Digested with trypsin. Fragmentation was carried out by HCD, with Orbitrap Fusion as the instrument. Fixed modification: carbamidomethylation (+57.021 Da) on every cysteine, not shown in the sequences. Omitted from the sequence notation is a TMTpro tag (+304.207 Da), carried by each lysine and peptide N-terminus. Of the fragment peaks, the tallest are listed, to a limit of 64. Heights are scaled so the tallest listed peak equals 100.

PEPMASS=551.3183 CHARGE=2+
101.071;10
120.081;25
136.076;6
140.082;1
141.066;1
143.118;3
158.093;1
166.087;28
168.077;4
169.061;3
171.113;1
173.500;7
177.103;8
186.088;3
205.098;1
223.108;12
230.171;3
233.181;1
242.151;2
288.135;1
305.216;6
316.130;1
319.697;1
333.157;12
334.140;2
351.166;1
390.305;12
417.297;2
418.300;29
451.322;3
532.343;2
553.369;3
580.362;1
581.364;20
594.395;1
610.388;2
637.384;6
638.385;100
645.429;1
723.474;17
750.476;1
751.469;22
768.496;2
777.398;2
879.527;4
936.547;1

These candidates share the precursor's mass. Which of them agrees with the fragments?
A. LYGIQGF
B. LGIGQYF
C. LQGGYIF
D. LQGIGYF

A

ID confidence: 0.99
Fragment assignments:
166.087  y1 +F
223.108  y2 +G
351.166  y3 +Q
418.300  b1 +L
581.364  b2 +Y
638.385  b3 +G
751.469  b4 +I
879.527  b5 +Q
936.547  b6 +G
205.098  y2-H2O
333.157  y3-H2O
334.140  y3-NH3
390.305  a1
553.369  a2
610.388  a3
723.474  a4
143.118  int(GI-CO)
158.093  int(QG-CO)
171.113  int(GI)
186.088  int(QG)
242.151  int(IQ)
101.071  immonium Q
120.081  immonium F
136.076  immonium Y
305.216  intact tag